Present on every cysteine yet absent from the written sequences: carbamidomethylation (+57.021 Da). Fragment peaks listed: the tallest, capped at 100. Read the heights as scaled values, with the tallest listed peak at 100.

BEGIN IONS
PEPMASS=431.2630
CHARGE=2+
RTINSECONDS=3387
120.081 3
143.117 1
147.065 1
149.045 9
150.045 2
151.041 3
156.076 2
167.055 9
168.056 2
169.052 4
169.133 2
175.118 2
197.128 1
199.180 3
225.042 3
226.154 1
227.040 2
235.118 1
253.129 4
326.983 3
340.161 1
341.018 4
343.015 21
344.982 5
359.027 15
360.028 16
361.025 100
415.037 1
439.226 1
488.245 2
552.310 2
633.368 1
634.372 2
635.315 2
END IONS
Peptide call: LPVIVSPH, very likely
Mods: none
Elemental formula: C41H68N10O10
Monoisotopic mass: 860.5120 Da
Error: -0.6 ppm
Intensity explained: 5%
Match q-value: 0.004
Neutral mass: 860.511 Da
Specificity: one end was not made by the enzyme
Stretches of unproven order: L1-V3
Peaks accounted for: 253.13 [y2+]; 156.08 [y1+]; 552.31 [y5+]; 235.12 [y2-H2O+]; 340.16 [y3+]; 633.37 [y6-H2O+]; 439.23 [y4+]

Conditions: The sample was obtained from Arabidopsis thaliana. The digest was prepared with trypsin. How were the spectra acquired? On Orbitrap Fusion Lumos, using HCD.